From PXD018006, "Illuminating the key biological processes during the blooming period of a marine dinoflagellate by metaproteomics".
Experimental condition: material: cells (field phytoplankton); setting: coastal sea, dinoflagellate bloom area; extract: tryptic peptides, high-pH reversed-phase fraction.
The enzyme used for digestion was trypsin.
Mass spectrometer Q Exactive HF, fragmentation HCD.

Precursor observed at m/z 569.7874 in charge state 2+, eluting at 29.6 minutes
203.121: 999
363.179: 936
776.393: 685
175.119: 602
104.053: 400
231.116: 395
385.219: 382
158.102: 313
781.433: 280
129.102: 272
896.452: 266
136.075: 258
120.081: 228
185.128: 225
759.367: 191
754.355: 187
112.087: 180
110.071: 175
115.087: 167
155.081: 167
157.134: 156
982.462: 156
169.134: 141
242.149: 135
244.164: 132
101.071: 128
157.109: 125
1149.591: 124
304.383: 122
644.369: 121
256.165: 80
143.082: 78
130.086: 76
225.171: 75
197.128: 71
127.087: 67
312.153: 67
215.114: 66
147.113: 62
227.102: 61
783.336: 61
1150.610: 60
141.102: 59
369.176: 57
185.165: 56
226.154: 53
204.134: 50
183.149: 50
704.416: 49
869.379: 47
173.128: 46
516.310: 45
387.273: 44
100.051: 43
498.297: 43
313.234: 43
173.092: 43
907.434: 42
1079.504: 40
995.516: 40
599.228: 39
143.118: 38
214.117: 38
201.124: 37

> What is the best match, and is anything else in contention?
RIDLYDMGR
Assignment confidence: very high

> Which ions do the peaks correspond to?
175.119 y1 +R; 363.179 y3 +MG; 754.355 y6 +LYD; 869.379 y7 +D; 982.462 y8 +I; 385.219 b3 +RID; 498.297 b4 +L; 776.393 b6 +YD; 907.434 b7 +M; 157.109 y1-H2O; 215.114 y2-NH3; 759.367 b6-NH3; 104.053 imm M; 112.087 imm R-NH3; 136.075 imm Y